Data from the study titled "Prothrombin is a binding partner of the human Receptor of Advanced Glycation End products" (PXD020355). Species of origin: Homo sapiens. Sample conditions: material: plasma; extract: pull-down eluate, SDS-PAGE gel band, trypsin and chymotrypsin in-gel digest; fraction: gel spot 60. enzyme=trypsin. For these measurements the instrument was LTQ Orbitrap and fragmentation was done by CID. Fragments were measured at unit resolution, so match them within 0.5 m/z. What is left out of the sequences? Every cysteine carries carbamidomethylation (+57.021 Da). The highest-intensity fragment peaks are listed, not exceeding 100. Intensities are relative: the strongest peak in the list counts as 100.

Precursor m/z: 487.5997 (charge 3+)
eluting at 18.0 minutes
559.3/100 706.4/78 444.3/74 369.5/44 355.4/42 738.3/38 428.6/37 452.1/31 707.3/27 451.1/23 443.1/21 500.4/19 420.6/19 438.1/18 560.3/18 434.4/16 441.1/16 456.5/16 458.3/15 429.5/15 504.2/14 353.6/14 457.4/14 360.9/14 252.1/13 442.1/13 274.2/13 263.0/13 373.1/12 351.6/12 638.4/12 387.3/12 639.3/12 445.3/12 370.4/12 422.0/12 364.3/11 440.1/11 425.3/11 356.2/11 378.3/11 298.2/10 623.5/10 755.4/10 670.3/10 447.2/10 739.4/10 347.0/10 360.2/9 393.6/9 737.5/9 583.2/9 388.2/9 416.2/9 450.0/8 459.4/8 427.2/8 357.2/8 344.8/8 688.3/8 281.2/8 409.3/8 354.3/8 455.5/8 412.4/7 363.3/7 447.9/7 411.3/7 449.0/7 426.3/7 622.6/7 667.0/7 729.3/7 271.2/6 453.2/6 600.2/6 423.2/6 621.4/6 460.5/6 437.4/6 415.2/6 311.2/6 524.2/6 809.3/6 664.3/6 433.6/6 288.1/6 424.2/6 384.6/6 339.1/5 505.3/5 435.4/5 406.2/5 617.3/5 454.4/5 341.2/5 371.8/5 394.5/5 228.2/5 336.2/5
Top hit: QGLKDNVFDGLVR (prob. 99%)
Formula: C64H105N19O20 | Calculated monoisotopic mass: 1459.7783 Da | Mass error: -0.7 ppm | Backbone bonds with an ion: 6 of 12 | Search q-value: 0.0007 | Residues whose order the peaks leave open: G2-V7, V12-R13
Assigned peaks:
m/z 274.2: y(2)
m/z 353.6: y(6)²⁺
m/z 369.5: b(7)-H2O²⁺ or y(3)-H2O
m/z 378.3: b(7)²⁺
m/z 387.3: y(3)
m/z 444.3: y(4)
m/z 445.3: y(4) iso1
m/z 452.1: b(8)²⁺
m/z 559.3: y(5)
m/z 560.3: y(5) iso1
m/z 638.4: y(11)²⁺ or b(6)-H2O
m/z 667.0: y(12)²⁺
m/z 706.4: y(6)
m/z 707.3: y(6) iso1
m/z 755.4: b(7)